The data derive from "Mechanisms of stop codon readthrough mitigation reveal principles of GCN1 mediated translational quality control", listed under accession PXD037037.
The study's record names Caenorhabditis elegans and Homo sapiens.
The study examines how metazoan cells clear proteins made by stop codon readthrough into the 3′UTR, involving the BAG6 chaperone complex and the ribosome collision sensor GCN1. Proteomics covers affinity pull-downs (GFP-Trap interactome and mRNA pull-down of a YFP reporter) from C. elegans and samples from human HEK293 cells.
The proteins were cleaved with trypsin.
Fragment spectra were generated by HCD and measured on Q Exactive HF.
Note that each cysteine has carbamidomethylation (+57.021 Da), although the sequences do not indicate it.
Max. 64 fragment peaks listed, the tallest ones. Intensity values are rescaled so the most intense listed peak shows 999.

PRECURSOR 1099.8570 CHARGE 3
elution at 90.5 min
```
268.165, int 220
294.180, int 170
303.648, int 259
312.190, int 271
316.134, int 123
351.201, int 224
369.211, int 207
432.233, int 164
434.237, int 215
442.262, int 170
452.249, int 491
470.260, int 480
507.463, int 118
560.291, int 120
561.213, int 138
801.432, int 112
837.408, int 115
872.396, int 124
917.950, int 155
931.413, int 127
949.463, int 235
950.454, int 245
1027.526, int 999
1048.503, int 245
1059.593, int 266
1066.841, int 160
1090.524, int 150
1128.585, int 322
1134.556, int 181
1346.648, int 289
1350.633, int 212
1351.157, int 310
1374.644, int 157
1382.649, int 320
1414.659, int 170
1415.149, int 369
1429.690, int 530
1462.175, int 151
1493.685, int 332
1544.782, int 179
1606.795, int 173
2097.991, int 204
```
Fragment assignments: 1027.526: y(8), 1429.690: y(12)-CH4SO, 452.249: b(5)-H2O, 470.260: b(5), 1415.149: y(25)++ isotope, 1493.685: y(12), 1128.585: y(9), 1382.649: b(14)-H2O, 1346.648: y(11), 312.190: b(3), 1048.503: y(18)++, 949.463: y(16)++, 351.201: b(4)-H2O, 268.165: int(PIG), 369.211: b(4), 1134.556: y(20)++, 442.262: a(5), 1414.659: y(25)++, 294.180: b(3)-H2O, 432.233: y(3), 1090.524: y(19)-NH3++, 561.213: int(PAM[+15.9949]NM), 316.134: int(PAM[+15.9949]), 560.291: y(4), 801.432: y(6)
Best candidate: TPIGTPAM[+15.9949]NMATPTPGHIM[+15.9949]SMTPEQLQAWR
Chance of being right: 0.50
Competing matches: TPIGTPAMNM[+15.9949]ATPTPGHIM[+15.9949]SMTPEQLQAWR [0.35]
From protein: Splicing factor 3B subunit 1 (SF3B1, O75533); Protein positions: 358-387; Observed mass: 3296.549 Da